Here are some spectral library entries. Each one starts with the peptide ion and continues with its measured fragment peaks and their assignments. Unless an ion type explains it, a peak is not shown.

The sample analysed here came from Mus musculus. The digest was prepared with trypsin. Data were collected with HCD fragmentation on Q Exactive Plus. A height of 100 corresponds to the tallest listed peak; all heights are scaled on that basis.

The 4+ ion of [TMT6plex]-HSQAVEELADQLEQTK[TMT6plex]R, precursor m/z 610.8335
101.071=14(imm. Q) 102.055=13(imm. E) 175.118=17(y1) 184.118=5(b1²⁺) 201.123=7(internal-VE-CO) 229.117=11(internal-VE)
230.169=29(whole tag) 231.097=6(internal-EE-CO) 241.081=7(internal-EE-H2O) 244.092=7(internal-DQ) 259.092=14(internal-EE) 282.657=44(b3-H2O²⁺)
291.662=81(b3²⁺) 318.175=6(b4-H2O²⁺) 327.181=100(b4²⁺) 367.228=22(b1) 376.715=13(b5²⁺) 381.244=10(y4²⁺)
436.249=7(b2-H2O) 441.236=17(b6²⁺) 445.765=6(y5²⁺) 454.259=16(b2) 502.307=8(y6²⁺) 505.757=10(b7²⁺)
557.330=7(y7-H2O²⁺) 557.824=12(y7-NH3²⁺) 566.336=36(y7²⁺) 582.318=27(b3) 623.849=28(y8²⁺) 653.355=49(b4)
659.367=54(y9²⁺) 715.909=24(y10²⁺) 752.422=11(b5) 771.425=6(y11-H2O²⁺) 780.430=18(y11²⁺) 835.946=8(y12-H2O²⁺)
836.446=11(y12-NH3²⁺) 844.951=27(y12²⁺) 881.463=6(b6) 1010.505=5(b7)
How sure: confident

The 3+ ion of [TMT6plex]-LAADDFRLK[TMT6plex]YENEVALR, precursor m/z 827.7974
136.075=7(imm. Y) 158.092=7(y1-NH3) 175.118=61(y1) 230.169=64(whole tag) 271.175=5(y2-NH3) 288.202=4(y2)
315.258=13(a1) 343.253=23(b1) 414.290=10(b2) 458.307=16(y4) 485.327=5(b3) 600.353=25(b4)
701.392=8(y6) 715.380=75(b5) 732.417=5(y10²⁺) 821.793=4(parent-H2O³⁺) 822.124=24(parent-NH3³⁺) 875.493=13(y12-NH3²⁺)
875.994=20(y12-NH3²⁺ isotope) 884.005=80(y12²⁺) 884.507=100(y12²⁺ isotope) 941.518=13(y13²⁺) 942.020=18(y13²⁺ isotope) 1012.541=7(b13²⁺)
1062.068=6(b14²⁺) 1070.070=7(y16²⁺) 1097.596=4(b15²⁺)
How sure: confident

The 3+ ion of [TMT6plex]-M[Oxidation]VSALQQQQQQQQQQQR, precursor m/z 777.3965
101.071=42(imm. Q) 158.092=9(y1-NH3) 175.118=61(y1) 230.169=14(whole tag) 242.149=14(internal-LQ) 257.123=64(internal-QQ)
286.150=16(y2-NH3) 303.176=33(y2) 377.203=17(b1) 385.181=24(internal-QQQ) 412.274=11(b2-CH4SO) 431.234=40(y3)
476.272=9(b2) 499.305=20(b3-CH4SO) 559.292=33(y4) 563.304=26(b3) 570.342=48(b4-CH4SO) 606.345=11(a4)
616.330=13(b4-H2O) 634.340=100(b4) 670.321=12(y5-NH3) 683.426=40(b5-CH4SO) 687.350=39(y5) 747.423=56(b5)
798.380=11(y6-NH3) 811.484=30(b6-CH4SO) 815.407=37(y6) 875.480=39(b6) 926.438=14(y7-NH3) 939.539=13(b7-CH4SO)
943.463=28(y7) 1003.536=6(b7) 1054.496=18(y8-NH3) 1067.598=6(b8-CH4SO) 1071.524=32(y8) 1182.556=16(y9-NH3)
1199.582=17(y9) 1327.636=9(y10)
How sure: confident

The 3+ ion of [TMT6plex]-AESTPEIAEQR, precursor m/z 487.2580
102.056=13(imm. E) 158.093=17(y1-NH3) 175.119=75(y1) 185.129=10(internal-IA) 199.108=65(internal-TP) 201.087=12(internal-AE)
227.103=83(internal-PE) 230.170=98(whole tag) 273.212=12(a1) 286.151=32(y2-NH3) 301.207=39(b1) 303.178=88(y2)
340.186=10(internal-PEI) 402.255=21(a2) 421.722=9(y7²⁺) 430.250=84(b2) 432.220=29(y3) 489.287=21(a3)
499.271=46(b3-H2O) 503.257=100(y4) 517.282=76(b3) 590.335=44(a4) 600.320=50(b4-H2O) 616.341=86(y5)
618.330=88(b4) 727.374=22(y6-H2O) 745.384=52(y6) 816.431=12(a6) 842.436=31(y7) 844.426=42(b6)
How sure: confident

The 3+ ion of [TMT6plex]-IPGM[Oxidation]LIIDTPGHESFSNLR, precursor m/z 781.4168
110.072=37(imm. H) 120.081=14(imm. F) 175.119=36(y1) 230.170=100(whole tag) 302.117=9(internal-PGM[Oxidation]) 315.259=27(a1)
343.254=46(b1) 495.243=12(y8²⁺) 497.328=21(b3) 572.279=16(y10²⁺) 580.364=9(b4-CH4SO) 644.363=29(b4)
693.450=14(b5-CH4SO) 723.377=22(y6) 757.447=27(b5) 852.419=21(y7) 1046.495=11(y9) 1143.553=31(y10)
1244.598=9(y11)
How sure: confident